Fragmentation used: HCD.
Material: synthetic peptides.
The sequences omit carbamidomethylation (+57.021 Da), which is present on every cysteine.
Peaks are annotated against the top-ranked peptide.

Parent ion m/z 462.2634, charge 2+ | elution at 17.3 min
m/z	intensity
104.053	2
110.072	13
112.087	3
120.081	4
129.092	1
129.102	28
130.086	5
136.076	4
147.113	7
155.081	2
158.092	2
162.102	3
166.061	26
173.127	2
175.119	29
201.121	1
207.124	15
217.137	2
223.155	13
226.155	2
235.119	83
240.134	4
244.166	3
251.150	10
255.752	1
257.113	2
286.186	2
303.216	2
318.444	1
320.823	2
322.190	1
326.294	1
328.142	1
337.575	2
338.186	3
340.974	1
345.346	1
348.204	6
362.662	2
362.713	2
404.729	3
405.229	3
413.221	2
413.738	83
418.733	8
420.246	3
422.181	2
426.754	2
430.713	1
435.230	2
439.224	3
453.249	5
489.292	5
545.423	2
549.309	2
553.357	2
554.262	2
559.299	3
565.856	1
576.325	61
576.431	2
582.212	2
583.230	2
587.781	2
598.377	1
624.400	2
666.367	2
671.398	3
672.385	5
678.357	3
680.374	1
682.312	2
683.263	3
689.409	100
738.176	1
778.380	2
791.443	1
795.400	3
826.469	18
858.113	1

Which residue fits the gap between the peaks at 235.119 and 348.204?
The separation is 113.085, consistent with leucine or isoleucine (L/I) at residue mass 113.084.

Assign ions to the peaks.
  110.072 imm H
  112.087 imm R-NH3
  158.092 y1-NH3
  175.119 y1
  207.124 a2
  223.155 int HI-CO
  235.119 b2
  251.150 int HI
  286.186 y2-NH3
  303.216 y2
  348.204 b3
  404.729 y6-H2O++
  413.738 y6++
  489.292 y3
  559.299 y4-NH3
  576.325 y4
  671.398 y5-H2O
  672.385 y5-NH3
  689.409 y5
  826.469 y6

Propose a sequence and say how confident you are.
1. PHISWKR (0.99)

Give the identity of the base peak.
The annotation at m/z 689.409 is y5, which stands for the last 5 residues (ISWKR), charge 1+.

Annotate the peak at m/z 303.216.
The ion y2 accounts for m/z 303.216: the last 2 residues (KR), charge 1+.

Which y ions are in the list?
y1, y2, y3, y4, y5 and y6.

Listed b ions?
b2 and b3.